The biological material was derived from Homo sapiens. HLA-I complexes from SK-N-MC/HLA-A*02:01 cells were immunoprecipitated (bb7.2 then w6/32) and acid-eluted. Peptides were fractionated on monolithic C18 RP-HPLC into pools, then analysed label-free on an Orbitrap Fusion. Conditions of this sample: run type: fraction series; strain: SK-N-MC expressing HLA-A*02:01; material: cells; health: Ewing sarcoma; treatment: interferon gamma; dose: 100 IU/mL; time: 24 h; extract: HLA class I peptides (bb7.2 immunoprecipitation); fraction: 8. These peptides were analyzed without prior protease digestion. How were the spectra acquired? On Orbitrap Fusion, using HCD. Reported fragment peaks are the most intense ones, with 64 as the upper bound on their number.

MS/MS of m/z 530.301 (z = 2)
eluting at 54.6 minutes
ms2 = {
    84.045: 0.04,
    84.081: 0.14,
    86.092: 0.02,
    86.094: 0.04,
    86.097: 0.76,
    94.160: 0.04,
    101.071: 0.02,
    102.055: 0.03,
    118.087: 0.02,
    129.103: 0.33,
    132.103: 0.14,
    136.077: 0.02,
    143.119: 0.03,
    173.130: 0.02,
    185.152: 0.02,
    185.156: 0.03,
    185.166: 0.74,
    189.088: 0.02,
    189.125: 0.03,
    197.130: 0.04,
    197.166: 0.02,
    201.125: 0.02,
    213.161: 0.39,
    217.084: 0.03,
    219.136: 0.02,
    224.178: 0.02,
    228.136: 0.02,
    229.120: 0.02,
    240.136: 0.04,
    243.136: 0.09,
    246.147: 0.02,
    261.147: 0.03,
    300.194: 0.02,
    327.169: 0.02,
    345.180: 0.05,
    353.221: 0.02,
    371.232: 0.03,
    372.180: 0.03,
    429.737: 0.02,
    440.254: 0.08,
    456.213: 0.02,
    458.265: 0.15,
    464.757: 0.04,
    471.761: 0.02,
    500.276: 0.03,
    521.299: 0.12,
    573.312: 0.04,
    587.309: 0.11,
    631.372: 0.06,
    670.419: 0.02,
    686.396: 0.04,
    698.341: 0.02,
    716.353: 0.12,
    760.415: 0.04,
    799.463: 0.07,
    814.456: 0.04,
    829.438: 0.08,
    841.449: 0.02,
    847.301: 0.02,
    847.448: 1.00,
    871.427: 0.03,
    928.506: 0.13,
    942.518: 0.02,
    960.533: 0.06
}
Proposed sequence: VISEKLEEI
How sure: 99%
Modified residues: none
Elemental formula: C47H82N10O17
Theoretical neutral mass: 1058.5859 Da
Matched intensity: 77%
Bond coverage: 7 of 8
Protein: Leucine-rich repeat-containing protein 42 (LRRC42, Q9Y546)
Protein's organism: Homo sapiens
Measured neutral mass: 1058.587 Da
Order not shown by the fragments: K5-L6
Peak identities:
84.045  imm. E-18
84.081  imm. K-17
86.097  imm. L/I
102.055  imm. E
132.103  y1
173.130  int(IS-28)
185.166  a2
189.088  int(SE-28)
201.125  int(IS)
213.161  b2
217.084  int(SE)
243.136  y2-18
261.147  y2
300.194  b3
327.169  int(SEK-18)
345.180  int(SEK)
353.221  int(EKL-18)
371.232  int(EKL)
372.180  y3-18
458.265  int(ISEK)
464.757  b8^2
471.761  y8-18^2
500.276  int(EKLE)
521.299  precursor-18^2
631.372  y5
670.419  b6
760.415  y6
799.463  b7
829.438  y7-18
847.448  y7
928.506  b8
942.518  y8-18
960.533  y8